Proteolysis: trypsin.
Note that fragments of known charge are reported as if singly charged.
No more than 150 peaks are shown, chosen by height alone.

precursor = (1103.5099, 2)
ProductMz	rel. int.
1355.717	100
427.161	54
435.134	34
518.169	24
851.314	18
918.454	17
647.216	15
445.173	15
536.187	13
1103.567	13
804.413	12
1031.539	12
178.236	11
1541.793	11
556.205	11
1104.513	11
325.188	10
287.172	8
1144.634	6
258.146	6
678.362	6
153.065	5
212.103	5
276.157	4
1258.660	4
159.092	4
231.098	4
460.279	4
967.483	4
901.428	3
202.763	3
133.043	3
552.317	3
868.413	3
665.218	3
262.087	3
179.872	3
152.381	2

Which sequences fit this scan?
1. (-17.03)-QYC(+57.02)TEWPNLLNSQEAIEK [firm, 99%]

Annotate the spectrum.
133.043 is imm C(cam); 159.092 is imm W; 212.103 is internal-PN; 231.098 is internal-TE; 258.146 is y2-H2O; 262.087 is internal-C(+57.02)T; 276.157 is y2; 325.188 is internal-PNL; 435.134 is b3; 460.279 is y4; 518.169 is b4-H2O; 536.187 is b4; 552.317 is internal-PNLLN; 647.216 is b5-H2O; 665.218 is b5; 678.362 is y12++; 804.413 is y7; 851.314 is b6; 901.428 is y8-NH3; 918.454 is y8; 1031.539 is y9; 1144.634 is y10; 1258.660 is y11; 1355.717 is y12; 1541.793 is y13

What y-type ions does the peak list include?
y2, y4, y7, y8, y9, y10, y11, y12 and y13.

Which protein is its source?
28S ribosomal protein S35, mitochondrial (LOC113508990, A0A7E5X5V2, Trichoplusia ni), residues 140 to 157.

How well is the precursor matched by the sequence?
The calculated m/z equals 1103.5097; accordingly, the error equals +0.2 ppm.

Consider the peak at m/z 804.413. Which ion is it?
That's y7 at m/z 804.413, in other words the last 7 residues (SQEAIEK), charge 1+.